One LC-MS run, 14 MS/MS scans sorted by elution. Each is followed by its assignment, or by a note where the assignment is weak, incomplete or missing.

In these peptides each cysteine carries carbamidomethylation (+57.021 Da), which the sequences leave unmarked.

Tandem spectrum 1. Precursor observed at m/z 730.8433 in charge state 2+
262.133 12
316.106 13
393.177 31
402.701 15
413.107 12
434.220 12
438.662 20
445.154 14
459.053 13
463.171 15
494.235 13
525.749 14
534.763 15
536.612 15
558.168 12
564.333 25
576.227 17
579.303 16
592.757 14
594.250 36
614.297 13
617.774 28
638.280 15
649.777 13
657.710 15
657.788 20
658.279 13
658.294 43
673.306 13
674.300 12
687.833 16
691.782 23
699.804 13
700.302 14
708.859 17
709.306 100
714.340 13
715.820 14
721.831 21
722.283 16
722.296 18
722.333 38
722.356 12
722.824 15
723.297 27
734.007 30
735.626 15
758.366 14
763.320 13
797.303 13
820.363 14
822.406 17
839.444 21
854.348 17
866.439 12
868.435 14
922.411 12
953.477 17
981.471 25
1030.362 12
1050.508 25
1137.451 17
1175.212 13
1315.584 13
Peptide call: SHRPIFENSMDK (90%)
Molecular formula: C62H97N19O20S
Calculated monoisotopic mass: 1459.6878 Da
Mass error: -10.8 ppm
Bonds covered: 6 of 11
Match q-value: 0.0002
Interpreted peaks: y2 at 262.133, y3 at 393.177, b7(2+) at 434.220, b9-H2O(2+) at 525.749, b9(2+) at 534.763, y5 at 594.250, b11(2+) at 657.788, prec-H2O(2+) at 721.831, prec-NH3(2+) at 722.333, y6 at 723.297, b8 at 981.471, b9-H2O at 1050.508

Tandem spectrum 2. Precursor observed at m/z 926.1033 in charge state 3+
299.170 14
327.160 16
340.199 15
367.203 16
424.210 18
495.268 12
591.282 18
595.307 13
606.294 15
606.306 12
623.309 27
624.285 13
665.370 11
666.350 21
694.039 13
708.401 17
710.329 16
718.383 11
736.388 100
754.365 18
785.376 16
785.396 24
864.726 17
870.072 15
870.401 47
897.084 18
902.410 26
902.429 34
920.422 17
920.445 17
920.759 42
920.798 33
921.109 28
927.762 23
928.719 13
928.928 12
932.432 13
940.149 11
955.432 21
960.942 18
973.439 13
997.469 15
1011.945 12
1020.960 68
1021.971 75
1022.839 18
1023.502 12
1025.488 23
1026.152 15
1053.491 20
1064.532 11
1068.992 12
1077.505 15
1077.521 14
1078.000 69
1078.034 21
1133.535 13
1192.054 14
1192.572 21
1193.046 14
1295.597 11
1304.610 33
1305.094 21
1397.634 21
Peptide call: APPQTQLPSGASSGTGSASATHGGGPSPGTR (90%)
Molecular formula: C113H182N38O44
Calculated monoisotopic mass: 2775.3172 Da
Mass error: -10.5 ppm
Bonds covered: 9 of 30
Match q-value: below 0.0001
Interpreted peaks: y13(2+) at 591.282, b6 at 623.309, a7 at 708.401, b7-H2O at 718.383, b7 at 736.388, y9 at 785.376, y29(3+) at 870.072, y30(3+) at 902.429, prec-NH3(3+) at 920.422, prec-NH3(3+)+i at 920.759, y22(2+) at 928.928, y24-H2O(2+) at 1011.945, y24(2+) at 1020.960, b24(2+) at 1053.491, y25-NH3(2+) at 1068.992, y25(2+) at 1077.505, y27(2+) at 1192.054, y29-H2O(2+) at 1295.597, y29(2+) at 1304.610

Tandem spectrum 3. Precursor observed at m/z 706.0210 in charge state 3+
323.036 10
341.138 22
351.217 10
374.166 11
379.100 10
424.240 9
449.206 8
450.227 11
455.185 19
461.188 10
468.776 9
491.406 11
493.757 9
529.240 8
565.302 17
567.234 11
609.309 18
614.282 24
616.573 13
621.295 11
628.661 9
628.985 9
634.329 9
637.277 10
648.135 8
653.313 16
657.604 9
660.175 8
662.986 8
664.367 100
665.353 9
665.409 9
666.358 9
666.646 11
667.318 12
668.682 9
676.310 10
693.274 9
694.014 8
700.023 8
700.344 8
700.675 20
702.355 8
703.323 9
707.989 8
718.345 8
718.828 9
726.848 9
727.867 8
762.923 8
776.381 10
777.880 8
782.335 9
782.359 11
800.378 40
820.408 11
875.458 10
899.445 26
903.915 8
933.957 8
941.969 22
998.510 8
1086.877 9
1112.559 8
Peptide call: NTHIVVPNENVVSVHQDSK (99%)
Molecular formula: C90H146N28O31
Calculated monoisotopic mass: 2115.0709 Da
Mass error: -14.0 ppm
Bonds covered: 11 of 18
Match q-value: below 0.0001
Interpreted peaks: int PNE at 341.138, b4-NH3 at 449.206, y8(2+) at 450.227, int PNEN at 455.185, b5 at 565.302, b11(2+) at 609.309, y5 at 614.282, y11(2+) at 621.295, y17(3+) at 634.329, int PNENVV at 653.313, b6 at 664.367, prec-H2O(3+) at 700.023, prec-NH3(3+) at 700.344, b13(2+) at 702.355, y13(2+) at 726.848, y14(2+) at 776.381, y7 at 800.378, b8 at 875.458, y8 at 899.445, b17(2+) at 941.969, y9 at 998.510, y10 at 1112.559

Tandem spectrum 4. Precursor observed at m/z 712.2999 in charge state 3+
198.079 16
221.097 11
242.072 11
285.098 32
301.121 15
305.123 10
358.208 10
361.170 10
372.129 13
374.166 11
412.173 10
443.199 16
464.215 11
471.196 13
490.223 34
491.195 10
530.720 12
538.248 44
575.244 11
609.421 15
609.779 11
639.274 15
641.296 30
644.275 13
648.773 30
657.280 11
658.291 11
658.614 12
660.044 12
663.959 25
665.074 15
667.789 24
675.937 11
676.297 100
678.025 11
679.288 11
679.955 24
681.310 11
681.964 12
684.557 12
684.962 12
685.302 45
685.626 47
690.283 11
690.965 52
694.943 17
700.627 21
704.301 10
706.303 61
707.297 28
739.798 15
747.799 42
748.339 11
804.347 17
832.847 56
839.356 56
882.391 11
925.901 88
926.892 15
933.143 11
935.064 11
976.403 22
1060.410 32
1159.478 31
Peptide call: M[Oxidation]HSVGICGSDVHYWEEGR (99%)
Molecular formula: C90H131N27O30S2
Calculated monoisotopic mass: 2133.8997 Da
Mass error: -10.2 ppm
Bonds covered: 12 of 17
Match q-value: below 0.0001
Interpreted peaks: b2 at 285.098, b3 at 372.129, b4 at 471.196, y4 at 490.223, b10(2+) at 530.720, y8(2+) at 538.248, y10(2+) at 639.274, b6 at 641.296, b12(2+) at 648.773, y5-H2O at 658.291, y11(2+) at 667.789, y5 at 676.297, prec-CH4SO(3+) at 690.965, prec-H2O(3+) at 706.303, y12(2+) at 747.799, y13(2+) at 804.347, y14(2+) at 832.847, y6 at 839.356, y15(2+) at 882.391, y16(2+) at 925.901, y7 at 976.403, b10 at 1060.410, b11 at 1159.478

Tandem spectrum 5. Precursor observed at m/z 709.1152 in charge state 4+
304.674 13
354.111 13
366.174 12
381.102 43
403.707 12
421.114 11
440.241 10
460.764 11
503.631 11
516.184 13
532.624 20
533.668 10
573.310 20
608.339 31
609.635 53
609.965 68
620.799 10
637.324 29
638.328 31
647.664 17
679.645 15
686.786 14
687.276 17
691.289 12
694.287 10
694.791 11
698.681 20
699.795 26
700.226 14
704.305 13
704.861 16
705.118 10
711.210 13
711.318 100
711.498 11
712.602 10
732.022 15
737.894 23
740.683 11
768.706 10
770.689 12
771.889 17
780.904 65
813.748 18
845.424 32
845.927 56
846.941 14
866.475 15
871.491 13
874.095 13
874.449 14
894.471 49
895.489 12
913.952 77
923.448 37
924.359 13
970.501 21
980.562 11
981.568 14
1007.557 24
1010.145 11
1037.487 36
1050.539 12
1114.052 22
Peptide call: GRPSPLQSAIHESYGRPEEQVLINR (90%)
Molecular formula: C122H197N39O39
Calculated monoisotopic mass: 2832.4631 Da
Mass error: -11.1 ppm
Bonds covered: 7 of 24
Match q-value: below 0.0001
Interpreted peaks: b6(2+) at 304.674, b8-NH3(2+) at 403.707, b6 at 608.339, y15(3+) at 609.635, y15(3+)+i at 609.965, b12(2+) at 637.324, prec-NH3(4+) at 704.861, prec-NH3(4+)+i at 705.118, b20(3+) at 740.683, y13-H2O(2+) at 771.889, y13(2+) at 780.904, y14(2+) at 845.424, y14(2+)+i at 845.927, a9 at 866.475, y7 at 871.491, b9 at 894.471, y15(2+) at 913.952, y16(2+) at 970.501, b10 at 1007.557, b19-H2O(2+) at 1037.487

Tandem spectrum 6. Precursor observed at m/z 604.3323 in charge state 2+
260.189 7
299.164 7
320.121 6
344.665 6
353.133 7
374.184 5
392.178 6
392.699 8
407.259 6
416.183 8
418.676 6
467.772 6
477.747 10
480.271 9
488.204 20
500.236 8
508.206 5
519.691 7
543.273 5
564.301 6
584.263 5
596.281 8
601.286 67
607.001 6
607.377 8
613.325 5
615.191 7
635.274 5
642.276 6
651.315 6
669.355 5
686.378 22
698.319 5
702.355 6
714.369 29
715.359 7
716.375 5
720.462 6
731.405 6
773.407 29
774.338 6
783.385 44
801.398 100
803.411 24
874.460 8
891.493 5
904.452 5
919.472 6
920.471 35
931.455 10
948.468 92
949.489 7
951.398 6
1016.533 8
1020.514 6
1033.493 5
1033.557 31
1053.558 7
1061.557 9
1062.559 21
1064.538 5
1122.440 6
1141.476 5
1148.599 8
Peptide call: RSEDIISFIK (99%)
Molecular formula: C54H90N14O17
Calculated monoisotopic mass: 1206.6608 Da
Mass error: -8.9 ppm
Bonds covered: 6 of 9
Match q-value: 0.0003
Interpreted peaks: y2 at 260.189, y3 at 407.259, b4 at 488.204, b5-NH3 at 584.263, b5 at 601.286, y5 at 607.377, a6 at 686.378, b6 at 714.369, y6 at 720.462, a7 at 773.407, b7-H2O at 783.385, b7 at 801.398, a8 at 920.471, b8-NH3 at 931.455, b8 at 948.468, y9-H2O at 1033.557, b9 at 1061.557

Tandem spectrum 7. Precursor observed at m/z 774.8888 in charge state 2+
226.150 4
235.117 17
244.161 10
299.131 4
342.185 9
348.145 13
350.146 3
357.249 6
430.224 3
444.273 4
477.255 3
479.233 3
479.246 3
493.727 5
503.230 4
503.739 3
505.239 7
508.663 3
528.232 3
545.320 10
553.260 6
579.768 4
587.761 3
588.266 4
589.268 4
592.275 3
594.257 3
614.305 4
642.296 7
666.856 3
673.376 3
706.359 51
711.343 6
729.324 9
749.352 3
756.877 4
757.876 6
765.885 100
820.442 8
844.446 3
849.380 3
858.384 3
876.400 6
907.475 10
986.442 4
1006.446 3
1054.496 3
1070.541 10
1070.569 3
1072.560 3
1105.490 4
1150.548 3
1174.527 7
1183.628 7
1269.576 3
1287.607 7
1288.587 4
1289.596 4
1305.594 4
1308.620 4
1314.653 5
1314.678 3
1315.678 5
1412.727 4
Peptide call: HPMLYSFQTSLPK (99%)
Molecular formula: C72H109N17O19S
Calculated monoisotopic mass: 1547.7806 Da
Mass error: -11.3 ppm
Bonds covered: 11 of 12
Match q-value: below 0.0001
Interpreted peaks: b2 at 235.117, y2 at 244.161, b3-H2O at 348.145, y3 at 357.249, int QTSL at 430.224, y4 at 444.273, b4 at 479.246, b8-H2O(2+) at 493.727, int PMLY at 505.239, y5 at 545.320, b9(2+) at 553.260, b10-H2O(2+) at 587.761, b10-NH3(2+) at 588.266, int PMLYS at 592.275, a5 at 614.305, b5 at 642.296, y6 at 673.376, y12(2+) at 706.359, b6 at 729.324, prec-H2O(2+) at 765.885, y7 at 820.442, b7-H2O at 858.384, b7 at 876.400, y8 at 907.475, b8-H2O at 986.442, y9 at 1070.541, b9 at 1105.490, b10-H2O at 1174.527, y10 at 1183.628, b11-H2O at 1287.607, b11-NH3 at 1288.587, b11-NH3+i at 1289.596, b11 at 1305.594, y11 at 1314.678

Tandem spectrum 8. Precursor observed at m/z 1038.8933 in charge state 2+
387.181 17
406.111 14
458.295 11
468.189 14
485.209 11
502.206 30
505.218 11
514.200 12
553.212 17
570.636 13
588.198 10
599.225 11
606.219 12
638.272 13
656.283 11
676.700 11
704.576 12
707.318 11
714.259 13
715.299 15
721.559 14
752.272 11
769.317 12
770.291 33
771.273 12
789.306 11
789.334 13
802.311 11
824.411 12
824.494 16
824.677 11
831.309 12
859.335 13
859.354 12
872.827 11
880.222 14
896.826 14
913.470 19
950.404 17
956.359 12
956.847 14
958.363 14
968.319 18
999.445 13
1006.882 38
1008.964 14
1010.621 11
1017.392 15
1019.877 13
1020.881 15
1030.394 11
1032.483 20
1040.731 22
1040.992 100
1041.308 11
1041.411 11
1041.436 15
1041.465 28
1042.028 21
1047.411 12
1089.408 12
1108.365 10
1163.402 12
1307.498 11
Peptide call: EEKDPGMGAM[Oxidation]GGMGGGMGGGMF (70%); EEKDPGMGAMGGM[Oxidation]GGGMGGGMF (15%)
Interpreted peaks for the leading candidate: b3 at 387.181, y5 at 468.189, b4 at 502.206, y6 at 599.225, b6-H2O at 638.272, b6 at 656.283, b7-H2O at 769.317, y9 at 770.291, b21(2+) at 956.359, y11 at 958.363, prec-NH3(2+) at 1030.394, b13 at 1307.498

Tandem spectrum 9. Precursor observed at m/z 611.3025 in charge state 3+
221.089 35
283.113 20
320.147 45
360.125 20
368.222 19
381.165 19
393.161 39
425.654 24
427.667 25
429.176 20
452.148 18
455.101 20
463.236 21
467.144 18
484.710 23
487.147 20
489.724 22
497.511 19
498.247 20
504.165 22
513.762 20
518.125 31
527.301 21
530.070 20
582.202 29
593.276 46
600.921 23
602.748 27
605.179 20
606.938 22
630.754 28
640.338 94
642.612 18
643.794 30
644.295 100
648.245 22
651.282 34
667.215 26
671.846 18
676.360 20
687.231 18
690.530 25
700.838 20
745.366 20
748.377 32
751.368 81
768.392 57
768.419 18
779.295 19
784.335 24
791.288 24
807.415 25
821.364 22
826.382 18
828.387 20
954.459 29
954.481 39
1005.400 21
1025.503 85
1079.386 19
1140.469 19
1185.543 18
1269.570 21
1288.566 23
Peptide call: GYVLITCAWQNEIHK (99%)
Molecular formula: C83H126N22O23S
Calculated monoisotopic mass: 1830.9087 Da
Mass error: -12.6 ppm
Bonds covered: 7 of 14
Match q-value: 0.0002
Interpreted peaks: b2 at 221.089, y9(2+) at 593.276, y5 at 640.338, y10(2+) at 643.794, y12-NH3(2+) at 748.377, y6-NH3 at 751.368, y6 at 768.392, b7 at 807.415, y7 at 954.481, y8 at 1025.503, y9 at 1185.543, y10-NH3 at 1269.570

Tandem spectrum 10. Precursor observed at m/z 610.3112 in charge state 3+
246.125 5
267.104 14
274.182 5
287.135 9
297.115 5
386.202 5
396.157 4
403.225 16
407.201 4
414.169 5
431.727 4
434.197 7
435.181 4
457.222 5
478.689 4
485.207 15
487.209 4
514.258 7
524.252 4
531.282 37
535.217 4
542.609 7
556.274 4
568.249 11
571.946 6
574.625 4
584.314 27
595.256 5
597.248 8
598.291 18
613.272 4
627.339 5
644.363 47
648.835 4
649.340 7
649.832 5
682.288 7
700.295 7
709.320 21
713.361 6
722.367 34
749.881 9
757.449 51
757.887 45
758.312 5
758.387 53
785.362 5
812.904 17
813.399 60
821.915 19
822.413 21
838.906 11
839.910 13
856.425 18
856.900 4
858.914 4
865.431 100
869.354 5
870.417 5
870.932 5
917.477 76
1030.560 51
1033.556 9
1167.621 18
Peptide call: VSQAFEHLCLLQEVR (99%)
Molecular formula: C80H129N23O24S
Calculated monoisotopic mass: 1827.9302 Da
Mass error: -10.0 ppm
Bonds covered: 13 of 14
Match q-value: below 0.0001
Interpreted peaks: int EH at 267.104, y2 at 274.182, b4 at 386.202, y3 at 403.225, int SQAF at 434.197, int AFEH at 485.207, y4-NH3 at 514.258, y4 at 531.282, y9(2+) at 584.314, y5-NH3 at 627.339, y5 at 644.363, y10(2+) at 648.835, b11(2+) at 649.832, y11-H2O(2+) at 713.361, y11(2+) at 722.367, y6 at 757.449, y12(2+) at 757.887, y12(2+)+i at 758.387, y13-H2O(2+) at 812.904, y13-NH3(2+) at 813.399, y13(2+) at 821.915, y13(2+)+i at 822.413, y14-H2O(2+) at 856.425, y14(2+) at 865.431, y7 at 917.477, y8 at 1030.560, y9 at 1167.621

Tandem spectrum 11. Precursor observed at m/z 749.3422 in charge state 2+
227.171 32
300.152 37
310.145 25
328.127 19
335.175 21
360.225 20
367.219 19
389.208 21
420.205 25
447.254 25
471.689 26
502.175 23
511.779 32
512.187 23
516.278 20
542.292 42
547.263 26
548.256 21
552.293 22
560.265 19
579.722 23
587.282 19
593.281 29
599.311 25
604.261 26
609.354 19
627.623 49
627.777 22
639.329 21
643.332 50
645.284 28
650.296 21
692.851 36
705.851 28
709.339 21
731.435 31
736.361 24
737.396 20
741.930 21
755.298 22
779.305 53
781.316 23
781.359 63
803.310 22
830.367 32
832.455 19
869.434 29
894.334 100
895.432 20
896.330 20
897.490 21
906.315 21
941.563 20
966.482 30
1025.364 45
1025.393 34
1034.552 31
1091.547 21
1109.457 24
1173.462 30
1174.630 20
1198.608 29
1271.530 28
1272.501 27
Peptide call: LLVFMDDM[Oxidation]NMPR (45%); LLVFMDDMNM[Oxidation]PR (45%)
Interpreted peaks for the leading candidate: b2 at 227.171, y6 at 779.305, y7 at 894.334, y8 at 1025.393, y10 at 1271.530

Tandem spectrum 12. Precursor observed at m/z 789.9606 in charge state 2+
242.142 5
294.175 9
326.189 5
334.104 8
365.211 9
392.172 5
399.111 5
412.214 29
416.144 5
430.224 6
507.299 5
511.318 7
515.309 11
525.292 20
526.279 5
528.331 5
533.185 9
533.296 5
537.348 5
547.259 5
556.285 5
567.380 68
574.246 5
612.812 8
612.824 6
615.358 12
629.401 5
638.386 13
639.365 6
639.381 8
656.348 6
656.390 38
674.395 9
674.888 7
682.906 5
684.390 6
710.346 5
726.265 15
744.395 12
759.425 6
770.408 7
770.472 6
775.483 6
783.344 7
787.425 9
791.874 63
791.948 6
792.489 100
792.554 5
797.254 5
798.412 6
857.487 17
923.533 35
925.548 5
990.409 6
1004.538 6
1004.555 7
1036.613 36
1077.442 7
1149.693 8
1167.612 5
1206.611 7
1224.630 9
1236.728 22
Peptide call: TLQSLLMPQPPLLK (99%)
Molecular formula: C73H127N17O19S
Calculated monoisotopic mass: 1577.9215 Da
Mass error: -9.4 ppm
Bonds covered: 6 of 13
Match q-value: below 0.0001
Interpreted peaks: b4-H2O at 412.214, b4 at 430.224, b5-H2O at 525.292, b5-NH3 at 526.279, y5 at 567.380, b6-H2O at 638.386, b6-NH3 at 639.365, b6 at 656.390, b7-NH3 at 770.408, b7 at 787.425, y7 at 792.489, y8 at 923.533, y9 at 1036.613, y10 at 1149.693, y11 at 1236.728

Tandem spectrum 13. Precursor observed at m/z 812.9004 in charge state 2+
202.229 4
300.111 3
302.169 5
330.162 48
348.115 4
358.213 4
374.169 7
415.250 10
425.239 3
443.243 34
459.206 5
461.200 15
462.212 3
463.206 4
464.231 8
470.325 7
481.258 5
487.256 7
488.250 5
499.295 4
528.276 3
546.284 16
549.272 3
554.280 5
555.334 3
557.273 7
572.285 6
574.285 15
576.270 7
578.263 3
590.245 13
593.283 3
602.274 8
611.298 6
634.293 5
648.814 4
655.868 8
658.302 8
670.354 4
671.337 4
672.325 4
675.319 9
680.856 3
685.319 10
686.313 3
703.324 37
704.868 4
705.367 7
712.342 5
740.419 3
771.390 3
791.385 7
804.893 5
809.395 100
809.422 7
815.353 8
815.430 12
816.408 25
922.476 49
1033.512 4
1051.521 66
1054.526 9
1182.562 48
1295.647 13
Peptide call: TDILMELPTFTESK (99%)
Molecular formula: C72H117N15O25S
Calculated monoisotopic mass: 1623.8066 Da
Mass error: -12.5 ppm
Bonds covered: 9 of 13
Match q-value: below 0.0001
Interpreted peaks: a3 at 302.169, b3 at 330.162, int ILM at 358.213, int LME at 374.169, a4 at 415.250, b4-H2O at 425.239, b4 at 443.243, y4 at 464.231, int ILME at 487.256, b5 at 574.285, y5-H2O at 593.283, y5 at 611.298, b6-H2O at 685.319, b6 at 703.324, y12(2+) at 704.868, y12(2+)+i at 705.367, y6 at 712.342, y7-H2O at 791.385, y7 at 809.395, b7 at 816.408, y8 at 922.476, y9-H2O at 1033.512, y9 at 1051.521, y10 at 1182.562, y11 at 1295.647

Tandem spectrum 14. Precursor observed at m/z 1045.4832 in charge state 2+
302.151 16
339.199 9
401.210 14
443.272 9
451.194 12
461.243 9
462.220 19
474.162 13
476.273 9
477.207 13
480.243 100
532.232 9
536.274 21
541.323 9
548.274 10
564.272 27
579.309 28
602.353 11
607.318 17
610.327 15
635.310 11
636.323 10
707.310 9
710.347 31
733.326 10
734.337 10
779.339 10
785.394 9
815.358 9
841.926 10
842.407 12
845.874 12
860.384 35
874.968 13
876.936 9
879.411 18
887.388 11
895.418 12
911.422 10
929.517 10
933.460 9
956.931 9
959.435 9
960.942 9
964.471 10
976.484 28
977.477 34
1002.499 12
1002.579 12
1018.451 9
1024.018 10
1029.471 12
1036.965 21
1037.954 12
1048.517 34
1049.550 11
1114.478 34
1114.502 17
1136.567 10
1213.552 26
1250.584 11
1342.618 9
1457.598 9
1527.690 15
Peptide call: GLMVYANQVASDMMVSVM[Oxidation]K (90%)
Molecular formula: C88H148N22O28S4
Calculated monoisotopic mass: 2088.9716 Da
Mass error: -9.5 ppm
Bonds covered: 9 of 18
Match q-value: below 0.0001
Interpreted peaks: b3 at 302.151, b4 at 401.210, int YANQ at 477.207, y4 at 480.243, b5 at 564.272, y5 at 579.309, a6 at 607.318, b6 at 635.310, y6 at 710.347, b8-NH3 at 860.384, b9 at 976.484, prec-NH3(2+) at 1036.965, y10 at 1114.502, y11 at 1213.552

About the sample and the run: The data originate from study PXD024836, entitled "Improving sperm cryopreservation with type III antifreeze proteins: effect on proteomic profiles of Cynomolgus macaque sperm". The sample: organism: Macaca fascicularis; material: sperm. Digestion was done with trypsin. Acquired on timsTOF Pro.